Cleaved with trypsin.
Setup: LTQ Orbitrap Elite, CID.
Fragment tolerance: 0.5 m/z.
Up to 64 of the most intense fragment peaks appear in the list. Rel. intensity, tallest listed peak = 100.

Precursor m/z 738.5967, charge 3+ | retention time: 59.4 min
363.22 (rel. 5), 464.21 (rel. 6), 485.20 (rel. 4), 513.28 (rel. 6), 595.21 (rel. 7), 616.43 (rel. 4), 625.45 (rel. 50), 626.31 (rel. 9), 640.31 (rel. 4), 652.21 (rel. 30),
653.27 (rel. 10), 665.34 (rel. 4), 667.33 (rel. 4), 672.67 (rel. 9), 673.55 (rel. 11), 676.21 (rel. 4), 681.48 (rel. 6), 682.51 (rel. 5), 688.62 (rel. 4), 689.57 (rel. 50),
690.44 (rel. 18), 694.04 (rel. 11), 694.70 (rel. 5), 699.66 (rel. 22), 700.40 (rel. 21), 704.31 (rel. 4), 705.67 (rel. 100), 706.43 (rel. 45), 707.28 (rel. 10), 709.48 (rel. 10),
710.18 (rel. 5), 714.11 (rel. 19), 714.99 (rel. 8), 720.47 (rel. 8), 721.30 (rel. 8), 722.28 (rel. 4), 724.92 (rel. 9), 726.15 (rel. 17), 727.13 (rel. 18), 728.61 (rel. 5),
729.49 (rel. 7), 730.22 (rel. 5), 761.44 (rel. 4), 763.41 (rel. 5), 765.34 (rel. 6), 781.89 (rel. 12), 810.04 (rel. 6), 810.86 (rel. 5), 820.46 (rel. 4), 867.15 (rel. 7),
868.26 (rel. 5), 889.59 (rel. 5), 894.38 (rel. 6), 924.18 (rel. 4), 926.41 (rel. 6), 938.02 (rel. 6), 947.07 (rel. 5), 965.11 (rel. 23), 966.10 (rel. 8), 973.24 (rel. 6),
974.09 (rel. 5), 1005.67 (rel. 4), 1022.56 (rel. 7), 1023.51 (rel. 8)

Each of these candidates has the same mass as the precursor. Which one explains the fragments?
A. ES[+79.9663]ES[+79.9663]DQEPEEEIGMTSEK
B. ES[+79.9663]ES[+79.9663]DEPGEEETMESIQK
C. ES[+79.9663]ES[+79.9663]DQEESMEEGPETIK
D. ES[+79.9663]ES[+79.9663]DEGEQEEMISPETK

It's A: ES[+79.9663]ES[+79.9663]DQEPEEEIGMTSEK.

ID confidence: secure, 99%
Labelled peaks:
y3 363.22
y4 464.21
y5 595.21
y11^2+ 625.45
y6 652.21
y6 isotope 653.27
y12^2+ 689.57
prec-H3PO4^3+ 705.67
y7 765.34
b12^2+ 781.89
y8 894.38
b7 965.11
b7 isotope 966.10
y9 1023.51